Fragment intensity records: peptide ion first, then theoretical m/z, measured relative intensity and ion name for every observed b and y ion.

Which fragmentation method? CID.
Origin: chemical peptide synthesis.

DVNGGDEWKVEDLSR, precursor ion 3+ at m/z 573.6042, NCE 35
[
(175.119,7) "y1"
(188.121,11) "y3++"
(215.103,97) "b2"
(262.151,9) "y2"
(310.156,4) "y5++"
(329.146,24) "b3"
(359.690,13) "y6++"
(375.235,22) "y3"
(386.167,15) "b4"
(423.738,34) "y7++"
(443.188,10) "b5"
(490.262,61) "y4"
(501.220,25) "b9++"
(516.777,66) "y8++"
(550.754,24) "b10++"
(581.299,12) "y9++"
(615.275,30) "b11++"
(619.305,53) "y5"
(638.812,30) "y10++"
(667.323,89) "y11++"
(672.789,11) "b12++"
(687.258,22) "b7"
(695.833,188) "y12++"
(718.373,28) "y6"
(729.331,12) "b13++"
(752.855,999) "y13++"
(772.847,9) "b14++"
(802.389,3) "y14++"
(846.468,3) "y7"
(873.337,10) "b8"
(1001.432,10) "b9"
(1032.547,2) "y8"
(1100.501,4) "b10"
]

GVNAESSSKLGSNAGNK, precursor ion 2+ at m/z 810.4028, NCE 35
[
(261.156,34) "y2"
(271.140,76) "b3"
(318.177,138) "y3"
(342.177,105) "b4"
(380.701,7) "y8++"
(389.214,145) "y4"
(471.220,138) "b5"
(487.251,10) "b10++"
(488.265,7) "y10++"
(503.257,125) "y5"
(558.252,81) "b6"
(559.278,11) "b12++"
(575.297,103) "y12++"
(590.289,257) "y6"
(616.299,7) "b13++"
(639.818,63) "y13++"
(645.284,39) "b7"
(647.311,887) "y7"
(651.818,37) "b14++"
(675.336,328) "y14++"
(680.329,42) "b15++"
(732.316,819) "b8"
(732.358,819) "y15++"
(760.395,907) "y8"
(781.892,36) "y16++"
(860.411,116) "b9"
(888.490,272) "y9"
(973.495,592) "b10"
(975.522,411) "y10"
(1030.516,200) "b11"
(1062.554,479) "y11"
(1117.548,74) "b12"
(1149.586,999) "y12"
(1231.591,103) "b13"
(1278.628,311) "y13"
(1302.628,139) "b14"
(1349.666,80) "y14"
(1359.650,62) "b15"
(1463.708,16) "y15"
(1473.693,109) "b16"
]

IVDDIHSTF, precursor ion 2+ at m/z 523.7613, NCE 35
[
(166.086,44) "y1"
(213.160,226) "b2"
(267.134,13) "y2"
(328.187,49) "b3"
(354.166,8) "y3"
(360.172,1) "y6++"
(390.698,1) "b7++"
(417.685,6) "y7++"
(441.222,69) "b8++"
(443.214,35) "b4"
(467.219,19) "y8++"
(491.225,62) "y4"
(556.298,19) "b5"
(604.309,55) "y5"
(693.357,28) "b6"
(719.336,70) "y6"
(780.389,13) "b7"
(834.363,999) "y7"
(881.436,100) "b8"
(933.431,65) "y8"
]

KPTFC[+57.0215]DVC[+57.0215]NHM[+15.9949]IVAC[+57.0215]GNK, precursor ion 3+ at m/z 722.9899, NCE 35
[
(226.155,122) "b2"
(261.156,33) "y2"
(275.126,24) "y5++"
(318.177,19) "y3"
(327.203,21) "b3"
(375.168,11) "b6++"
(381.202,18) "y7++"
(424.702,28) "b7++"
(474.271,64) "b4"
(478.208,111) "y4"
(504.717,25) "b8++"
(523.250,185) "y9++"
(549.245,235) "y5"
(561.739,45) "b9++"
(580.271,102) "y10++"
(630.268,292) "b10++"
(634.302,109) "b5"
(648.313,461) "y6"
(660.286,341) "y11++"
(703.786,869) "b11++"
(709.820,999) "y12++"
(749.329,308) "b6"
(760.328,165) "b12++"
(761.397,296) "y7"
(767.334,73) "y13++"
(809.862,260) "b13++"
(845.381,213) "b14++"
(848.397,162) "b7"
(908.433,217) "y8"
(920.883,131) "y15++"
(953.907,227) "b16++"
(1008.428,55) "b8"
(1045.492,35) "y9"
(1122.471,49) "b9"
(1159.535,47) "y10"
(1259.530,11) "b10"
(1406.565,7) "b11"
(1418.634,4) "y12"
(1533.661,2) "y13"
(1618.717,6) "b13"
]

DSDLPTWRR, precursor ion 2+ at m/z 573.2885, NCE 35
[
(175.119,14) "y1"
(203.066,3) "b2"
(309.677,6) "y4++"
(318.093,33) "b3"
(331.220,3) "y2"
(358.204,72) "y5++"
(414.746,999) "y6++"
(431.177,6) "b4"
(472.259,18) "y7++"
(486.233,1) "b8++"
(515.775,405) "y8++"
(517.299,12) "y3"
(528.230,2) "b5"
(618.347,8) "y4"
(629.278,1) "b6"
(715.400,20) "y5"
(815.357,1) "b7"
(828.484,1) "y6"
(943.511,1) "y7"
(971.458,22) "b8"
]

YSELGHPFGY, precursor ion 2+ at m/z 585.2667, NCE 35
[
(182.081,47) "y1"
(239.103,114) "y2"
(251.103,235) "b2"
(339.156,5) "y6++"
(344.158,2) "b6++"
(380.145,207) "b3"
(386.171,13) "y3"
(460.219,54) "y8++"
(466.219,37) "b8++"
(483.224,460) "y4"
(493.229,261) "b4"
(494.730,111) "b9++"
(503.735,68) "y9++"
(550.251,28) "b5"
(620.283,68) "y5"
(677.304,999) "y6"
(687.310,385) "b6"
(784.362,17) "b7"
(790.388,570) "y7"
(919.431,659) "y8"
(931.431,280) "b8"
(988.452,188) "b9"
(1006.463,233) "y9"
]

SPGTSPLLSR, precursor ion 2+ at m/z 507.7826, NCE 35
[
(175.119,22) "y1"
(185.092,125) "b2"
(242.114,87) "b3"
(262.151,104) "y2"
(293.190,66) "y5++"
(336.706,61) "y6++"
(343.161,272) "b4"
(375.235,80) "y3"
(387.229,4) "y7++"
(415.740,21) "y8++"
(430.193,259) "b5"
(464.267,832) "y9++"
(488.319,43) "y4"
(527.246,6) "b6"
(585.372,999) "y5"
(640.330,20) "b7"
(672.404,918) "y6"
(753.414,43) "b8"
(773.452,238) "y7"
(830.473,707) "y8"
(840.446,18) "b9"
(927.526,50) "y9"
]

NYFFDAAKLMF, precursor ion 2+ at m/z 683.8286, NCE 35
[
(278.114,29) "b2"
(297.127,21) "y2"
(305.175,12) "y5++"
(398.207,12) "y7++"
(410.211,35) "y3"
(425.182,49) "b3"
(479.227,36) "b8++"
(535.769,130) "b9++"
(538.306,58) "y4"
(545.276,25) "y9++"
(572.250,126) "b4"
(601.289,999) "b10++"
(609.343,41) "y5"
(687.277,1) "b5"
(758.314,17) "b6"
(795.407,52) "y7"
(829.352,39) "b7"
(942.475,177) "y8"
(957.446,42) "b8"
(1070.531,95) "b9"
(1089.544,51) "y9"
(1201.571,103) "b10"
(1252.607,2) "y10"
]

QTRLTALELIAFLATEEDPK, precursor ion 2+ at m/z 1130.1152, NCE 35
[
(359.193,131) "y3"
(386.215,192) "b3"
(488.235,329) "y4"
(499.299,97) "b4"
(570.343,97) "b10++"
(600.346,144) "b5"
(605.861,164) "b11++"
(617.278,261) "y5"
(617.322,261) "y11++"
(671.383,315) "b6"
(673.864,82) "y12++"
(679.396,185) "b12++"
(718.325,483) "y6"
(738.385,119) "y13++"
(771.456,169) "b14++"
(784.468,299) "b7"
(789.362,791) "y7"
(794.927,121) "y14++"
(830.446,86) "y15++"
(880.969,126) "y16++"
(886.501,191) "b16++"
(902.447,739) "y8"
(913.510,874) "b8"
(937.511,100) "y17++"
(951.023,98) "b17++"
(1008.536,301) "b18++"
(1015.562,572) "y18++"
(1026.594,899) "b9"
(1049.515,873) "y9"
(1057.062,260) "b19++"
(1066.086,493) "y19++"
(1139.678,920) "b10"
(1210.715,881) "b11"
(1233.636,539) "y11"
(1346.720,816) "y12"
(1357.784,999) "b12"
(1470.868,940) "b13"
(1475.763,222) "y13"
(1541.905,565) "b14"
(1588.847,282) "y14"
(1642.953,151) "b15"
(1659.884,89) "y15"
(1760.932,77) "y16"
(1771.995,381) "b16"
(1874.016,227) "y17"
(1901.038,267) "b17"
]

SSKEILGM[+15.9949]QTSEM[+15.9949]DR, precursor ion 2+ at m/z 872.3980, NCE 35
[
(290.146,20) "y2"
(303.166,28) "b3"
(358.203,1) "b7++"
(431.721,6) "b8++"
(432.209,167) "b4"
(437.181,63) "y3"
(515.202,5) "y8++"
(545.293,224) "b5"
(546.274,38) "b10++"
(566.224,71) "y4"
(600.255,13) "y10++"
(653.256,184) "y5"
(654.311,23) "b12++"
(656.797,14) "y11++"
(658.377,413) "b6"
(715.398,75) "b7"
(721.319,23) "y12++"
(754.304,186) "y6"
(785.342,260) "b14++"
(785.366,260) "y13++"
(862.434,59) "b8"
(882.362,86) "y7"
(990.492,77) "b9"
(1029.398,149) "y8"
(1086.419,999) "y9"
(1091.540,92) "b10"
(1178.572,39) "b11"
(1199.503,624) "y10"
(1307.615,90) "b12"
(1312.587,241) "y11"
(1441.630,154) "y12"
(1454.650,25) "b13"
(1569.677,107) "b14"
(1569.725,107) "y13"
]

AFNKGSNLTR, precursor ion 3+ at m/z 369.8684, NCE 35
[
(138.587,3) "y2++"
(175.119,8) "y1"
(195.129,6) "y3++"
(219.113,98) "b2"
(231.129,3) "b4++"
(252.150,8) "y4++"
(276.167,56) "y2"
(295.666,4) "y5++"
(303.156,7) "b6++"
(324.177,9) "y6++"
(333.156,7) "b3"
(360.177,19) "b7++"
(388.225,19) "y7++"
(389.251,41) "y3"
(416.719,13) "b8++"
(445.246,999) "y8++"
(461.251,14) "b4"
(467.243,8) "b9++"
(503.294,13) "y4"
(518.780,127) "y9++"
(590.326,3) "y5"
(605.304,7) "b6"
(647.347,16) "y6"
(719.347,10) "b7"
(775.442,1) "y7"
(832.431,1) "b8"
(889.485,1) "y8"
]

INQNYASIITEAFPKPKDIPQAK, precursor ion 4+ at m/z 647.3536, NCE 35
[
(218.150,2) "y2"
(222.134,2) "y4++"
(228.134,43) "b2"
(267.161,3) "y7+++"
(299.512,10) "y8+++"
(336.190,8) "y6++"
(342.210,4) "y9+++"
(346.208,5) "y3"
(356.193,23) "b3"
(374.561,8) "y10+++"
(400.237,28) "y7++"
(423.584,22) "y11+++"
(443.261,61) "y4"
(447.263,11) "y12+++"
(470.236,22) "b4"
(490.277,24) "y13+++"
(512.811,72) "y9++"
(523.959,131) "y14+++"
(556.345,158) "y5"
(561.338,85) "y10++"
(599.349,88) "y16+++"
(628.359,858) "y17+++"
(633.299,999) "b5"
(634.872,311) "y11++"
(652.038,3) "y18+++"
(670.390,143) "y12++"
(671.372,181) "y6"
(677.690,20) "b18+++"
(704.336,24) "b6"
(706.393,191) "y19+++"
(715.384,23) "b19+++"
(734.912,271) "y13++"
(744.407,288) "y20+++"
(747.735,28) "b20+++"
(785.435,720) "y14++"
(790.422,142) "b21+++"
(791.368,102) "b7"
(799.467,47) "y7"
(825.108,529) "y22+++"
(841.977,198) "y15++"
(845.944,23) "b15++"
(894.470,26) "b16++"
(896.520,41) "y8"
(898.519,56) "y16++"
(904.452,105) "b8"
(942.035,57) "y17++"
(958.517,10) "b17++"
(977.554,112) "y18++"
(1017.536,19) "b9"
(1024.615,4) "y9"
(1059.086,68) "y19++"
(1072.573,3) "b19++"
(1116.107,30) "y20++"
(1118.584,4) "b10"
(1121.668,12) "y10"
(1180.136,4) "y21++"
(1268.736,3) "y11"
(1318.664,1) "b12"
(1465.732,1) "b13"
]

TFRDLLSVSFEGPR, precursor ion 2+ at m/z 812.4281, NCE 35
[
(249.123,30) "b2"
(272.172,38) "y2"
(329.193,787) "y3"
(396.206,20) "y7++"
(405.224,261) "b3"
(458.236,118) "y4"
(466.764,14) "b8++"
(496.264,6) "y9++"
(510.280,29) "b9++"
(520.251,421) "b4"
(605.304,170) "y5"
(610.320,46) "y11++"
(633.336,67) "b5"
(648.335,107) "b11++"
(676.846,113) "b12++"
(688.370,109) "y12++"
(692.336,275) "y6"
(725.372,32) "b13++"
(746.420,209) "b6"
(761.904,138) "y13++"
(791.405,999) "y7"
(833.452,99) "b7"
(878.437,640) "y8"
(932.520,171) "b8"
(991.521,342) "y9"
(1019.552,112) "b9"
(1104.605,648) "y10"
(1166.620,211) "b10"
(1219.632,368) "y11"
(1295.663,864) "b11"
(1352.684,99) "b12"
(1449.737,100) "b13"
]